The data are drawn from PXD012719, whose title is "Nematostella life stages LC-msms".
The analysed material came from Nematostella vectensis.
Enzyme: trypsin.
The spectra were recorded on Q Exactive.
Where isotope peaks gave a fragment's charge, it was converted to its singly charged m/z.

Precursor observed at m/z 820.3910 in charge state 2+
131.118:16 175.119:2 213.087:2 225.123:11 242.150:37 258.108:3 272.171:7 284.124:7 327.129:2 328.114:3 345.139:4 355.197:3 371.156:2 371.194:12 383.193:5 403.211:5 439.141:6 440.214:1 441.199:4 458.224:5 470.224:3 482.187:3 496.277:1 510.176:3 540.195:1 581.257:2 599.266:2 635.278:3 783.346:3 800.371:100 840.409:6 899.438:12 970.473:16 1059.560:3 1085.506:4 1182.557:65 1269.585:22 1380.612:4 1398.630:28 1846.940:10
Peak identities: y1 = 175.119 | y2 = 272.171 | y3 = 403.211 | y7 = 800.371 | y8 = 899.438 | y9 = 970.473 | y10 = 1085.506 | y11 = 1182.557 | y12 = 1269.585 | y13 = 1398.630 | b2 = 242.150 | b3 = 371.194 | b4 = 458.224 | b8 = 840.409 | y7-NH3 = 783.346 | y13-H2O = 1380.612 | b2-NH3 = 225.123 | b4-H2O = 440.214 | b4-NH3 = 441.199 | int. PD = 213.087 | int. QE = 258.108 | int. PDA = 284.124 | int. QES-H2O = 327.129 | int. QES = 345.139 | int. SPDA = 371.156 | int. PDAV = 383.193
Peptide matches:
1. LQESPDAVPNGEMPR (prob. 0.99)
PTMs: none; Precursor error: +0.2 ppm; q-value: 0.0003; Protein: DNA replication licensing factor MCM5 (NEMVEDRAFT_v1g238608, A7RIT1); Residues: 225-239; Taxon: Nematostella vectensis; Measured neutral mass: 1638.767 Da; Order not fixed by the main ion series: L1-Q2, P9-E12